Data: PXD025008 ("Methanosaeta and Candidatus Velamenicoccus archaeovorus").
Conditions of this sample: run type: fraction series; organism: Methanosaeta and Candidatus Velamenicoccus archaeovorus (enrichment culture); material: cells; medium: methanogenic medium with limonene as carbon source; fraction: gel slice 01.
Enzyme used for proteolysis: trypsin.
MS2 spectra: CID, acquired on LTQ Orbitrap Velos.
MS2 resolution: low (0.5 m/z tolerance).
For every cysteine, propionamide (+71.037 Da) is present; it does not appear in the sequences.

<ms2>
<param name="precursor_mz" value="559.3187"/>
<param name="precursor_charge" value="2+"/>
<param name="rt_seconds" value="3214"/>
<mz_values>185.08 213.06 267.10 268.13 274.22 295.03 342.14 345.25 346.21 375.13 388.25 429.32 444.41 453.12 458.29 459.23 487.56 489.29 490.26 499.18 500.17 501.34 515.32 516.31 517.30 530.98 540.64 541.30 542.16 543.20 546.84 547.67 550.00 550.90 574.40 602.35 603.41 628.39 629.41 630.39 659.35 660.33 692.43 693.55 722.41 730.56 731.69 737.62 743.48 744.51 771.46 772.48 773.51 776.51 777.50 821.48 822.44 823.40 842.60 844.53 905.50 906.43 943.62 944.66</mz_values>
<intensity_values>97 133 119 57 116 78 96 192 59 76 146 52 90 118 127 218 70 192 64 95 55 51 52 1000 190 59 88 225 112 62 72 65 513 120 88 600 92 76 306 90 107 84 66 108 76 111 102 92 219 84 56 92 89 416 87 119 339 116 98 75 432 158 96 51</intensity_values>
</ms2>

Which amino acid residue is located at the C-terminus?
Arginine (R)

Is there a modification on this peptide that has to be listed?
No, there is none to report.

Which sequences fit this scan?
VLEFLGANVR, highly likely

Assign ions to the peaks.
mz,ion
516.31,y5
602.35,b5
550.00,p-18^2
905.50,y8
776.51,y7
629.41,y6
459.23,y4
489.29,b4
517.30,y5 M+1
906.43,y8 M+1
388.25,y3
213.06,b2
274.22,y2
730.56,b7
659.35,b6
185.08,a2
342.14,b3
943.62,b9
603.41,b5 M+1
630.39,y6 M+1
574.40,a5
777.50,y7 M+1
844.53,b8
490.26,b4 M+1
944.66,b9 M+1

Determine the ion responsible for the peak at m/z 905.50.
Ion y8 is the peak at m/z 905.50: the last 8 residues (EFLGANVR), charge 1+.